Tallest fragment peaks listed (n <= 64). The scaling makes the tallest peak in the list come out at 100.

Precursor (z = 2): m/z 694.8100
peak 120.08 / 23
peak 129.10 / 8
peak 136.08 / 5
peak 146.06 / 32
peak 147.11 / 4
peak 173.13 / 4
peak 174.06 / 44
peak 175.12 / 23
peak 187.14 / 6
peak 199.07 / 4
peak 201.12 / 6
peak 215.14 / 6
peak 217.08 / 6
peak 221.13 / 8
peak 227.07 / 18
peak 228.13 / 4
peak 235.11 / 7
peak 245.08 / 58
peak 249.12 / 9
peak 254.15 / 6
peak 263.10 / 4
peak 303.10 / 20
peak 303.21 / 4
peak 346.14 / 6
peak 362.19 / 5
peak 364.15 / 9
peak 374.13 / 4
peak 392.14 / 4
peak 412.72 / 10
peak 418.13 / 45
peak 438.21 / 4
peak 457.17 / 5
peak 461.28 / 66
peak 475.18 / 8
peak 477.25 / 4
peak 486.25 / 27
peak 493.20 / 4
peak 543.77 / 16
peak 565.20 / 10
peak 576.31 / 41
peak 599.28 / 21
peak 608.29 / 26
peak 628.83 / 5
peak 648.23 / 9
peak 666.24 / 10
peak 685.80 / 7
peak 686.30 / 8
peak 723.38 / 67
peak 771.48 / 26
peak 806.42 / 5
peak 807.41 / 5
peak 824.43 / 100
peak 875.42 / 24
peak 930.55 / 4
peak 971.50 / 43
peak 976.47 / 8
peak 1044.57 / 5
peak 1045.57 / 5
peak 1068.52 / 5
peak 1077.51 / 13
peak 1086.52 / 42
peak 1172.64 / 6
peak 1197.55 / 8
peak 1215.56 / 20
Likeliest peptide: [Acetyl]-MEDFTFDGTKR, 99%
Bond coverage: 9 of 10
Organism: Homo sapiens
Precursor neutral mass: 1387.605 Da
Order taken from the database: G8-T9
Annotation:
824.43  y(7)
723.38  y(6)
461.28  y(4)
245.08  internal-ED
418.13  b(3)
174.06  b(1)
971.50  y(8)
1086.52  y(9)
576.31  y(5)
146.06  a(1)
486.25  y(8)²⁺
608.29  y(10)²⁺
175.12  y(1)
120.08  immonium F
599.28  y(10)-H2O²⁺
303.10  b(2)
1215.56  y(10)
227.07  internal-ED-H2O
543.77  y(9)²⁺
666.24  b(5)
412.72  y(7)²⁺
565.20  b(4)
249.12  internal-FT
364.15  internal-DFT
648.23  b(5)-H2O
686.30  precursor-NH3²⁺
1197.55  y(10)-H2O
221.13  internal-FT-CO
685.80  precursor-H2O²⁺
235.11  internal-DF-CO
217.08  internal-ED-CO
346.14  internal-DFT-H2O
806.42  y(7)-H2O
362.19  y(6)²⁺
303.21  y(2)
263.10  internal-DF
493.20  internal-EDFT
374.13  internal-EDF-H2O
392.14  internal-EDF
477.25  y(8)-H2O²⁺

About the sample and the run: The sample analysed here came from Homo sapiens. Spectra were acquired by HCD fragmentation.